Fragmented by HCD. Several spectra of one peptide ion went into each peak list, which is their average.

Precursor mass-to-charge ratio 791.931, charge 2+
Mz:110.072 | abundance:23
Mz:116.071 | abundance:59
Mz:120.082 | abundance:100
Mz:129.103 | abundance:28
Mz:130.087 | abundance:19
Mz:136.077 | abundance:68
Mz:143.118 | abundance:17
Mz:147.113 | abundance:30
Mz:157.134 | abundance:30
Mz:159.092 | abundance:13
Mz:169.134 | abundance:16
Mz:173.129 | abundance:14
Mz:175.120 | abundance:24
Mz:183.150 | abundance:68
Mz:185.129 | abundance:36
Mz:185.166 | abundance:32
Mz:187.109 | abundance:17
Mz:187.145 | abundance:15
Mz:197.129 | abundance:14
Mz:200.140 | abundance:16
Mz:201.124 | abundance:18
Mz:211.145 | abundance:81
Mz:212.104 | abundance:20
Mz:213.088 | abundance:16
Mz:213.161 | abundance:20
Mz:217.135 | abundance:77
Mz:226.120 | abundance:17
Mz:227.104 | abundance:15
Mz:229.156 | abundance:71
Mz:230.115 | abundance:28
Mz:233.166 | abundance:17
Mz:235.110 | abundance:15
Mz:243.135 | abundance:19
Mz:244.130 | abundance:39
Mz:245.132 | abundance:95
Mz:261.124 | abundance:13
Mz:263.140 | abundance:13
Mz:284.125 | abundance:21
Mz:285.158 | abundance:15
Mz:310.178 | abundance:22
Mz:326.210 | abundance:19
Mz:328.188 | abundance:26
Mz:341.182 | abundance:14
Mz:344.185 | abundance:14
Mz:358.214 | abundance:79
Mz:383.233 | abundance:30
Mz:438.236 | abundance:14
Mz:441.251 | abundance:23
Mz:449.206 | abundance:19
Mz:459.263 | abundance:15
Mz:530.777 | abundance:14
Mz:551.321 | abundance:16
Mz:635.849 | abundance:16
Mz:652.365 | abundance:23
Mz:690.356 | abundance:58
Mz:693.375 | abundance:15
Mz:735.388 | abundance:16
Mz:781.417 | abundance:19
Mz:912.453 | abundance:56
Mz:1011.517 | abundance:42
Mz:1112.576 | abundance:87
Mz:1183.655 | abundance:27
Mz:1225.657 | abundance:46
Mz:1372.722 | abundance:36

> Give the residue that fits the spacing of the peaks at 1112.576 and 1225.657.
Delta = 113.081; match: leucine or isoleucine (L/I) (residue mass 113.084).

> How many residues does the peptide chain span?
A total of 13 residues.

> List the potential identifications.
IPFLTVMETLQYK
Confidence in the match: 99%

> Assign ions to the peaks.
147.113: y1
310.178: y2
438.236: y3
551.321: y4
652.365: y5
781.417: y6
912.453: y7
1011.517: y8
1112.576: y9
1225.657: y10
1372.722: y11
735.388: y12++
211.145: b2
358.214: b3
129.103: y1-H2O
130.087: y1-NH3
183.150: a2
173.129: internal TV-CO
201.124: internal TV
217.135: internal PF-CO
245.132: internal PF
344.185: internal ETL
459.263: internal PFLT
120.082: imm(F)
136.077: imm(Y)

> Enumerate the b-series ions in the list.
b2 and b3.

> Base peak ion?
The m/z 120.082 peak is imm(F), meaning the immonium ion of phenylalanine.